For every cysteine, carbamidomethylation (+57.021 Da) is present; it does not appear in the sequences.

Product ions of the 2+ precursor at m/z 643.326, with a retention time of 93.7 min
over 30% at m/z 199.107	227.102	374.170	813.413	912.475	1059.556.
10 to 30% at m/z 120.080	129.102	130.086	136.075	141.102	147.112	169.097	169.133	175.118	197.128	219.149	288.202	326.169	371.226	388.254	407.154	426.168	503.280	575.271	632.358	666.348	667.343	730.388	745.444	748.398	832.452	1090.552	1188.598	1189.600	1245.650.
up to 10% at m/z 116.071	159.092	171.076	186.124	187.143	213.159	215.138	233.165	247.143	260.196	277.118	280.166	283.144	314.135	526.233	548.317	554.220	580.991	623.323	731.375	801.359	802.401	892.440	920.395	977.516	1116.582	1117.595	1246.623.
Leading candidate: PEFVFYDQLK
P(correct): 99%
Chemical formula: C63H88N12O17
Explained intensity: 60%
Cleavages seen: 9 of 9
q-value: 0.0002
Source protein: BOS complex subunit NCLN (NCLN, Q969V3)
Species: Homo sapiens
Neutral mass: 1284.637 Da
Peptide ends: one end was not made by the enzyme
Stretches of unproven order: none
Fragment annotation: b2+ (227.102) | a2+ (199.107) | y6+ (813.413) | y8+ (1059.556) | b3+ (374.170) | y7+ (912.475) | y9+ 13C (1189.600) | imm. F (120.080) | y1-H2O+ (129.102) | y9+ (1188.598) | y5+ (666.348) | y1+ (147.112) | y3+ (388.254) | imm. Y (136.075) | y4+ (503.280) | y1-NH3+ (130.086) | y3-NH3+ (371.226) | int YDQ (407.154) | int FYD (426.168) | int FV-CO (219.149) | int FYDQ (554.220) | y2+ (260.196) | int EF (277.118) | int FV (247.143)

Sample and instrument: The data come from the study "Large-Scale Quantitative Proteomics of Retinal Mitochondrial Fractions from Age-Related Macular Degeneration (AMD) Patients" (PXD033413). The biological material was derived from Homo sapiens. Sample details: material: retinal pigment epithelium, organelle-enriched fraction; clinical group: early AMD (Minnesota Grading System stage 2). Protease used: trypsin. These spectra were measured on Orbitrap Fusion Lumos.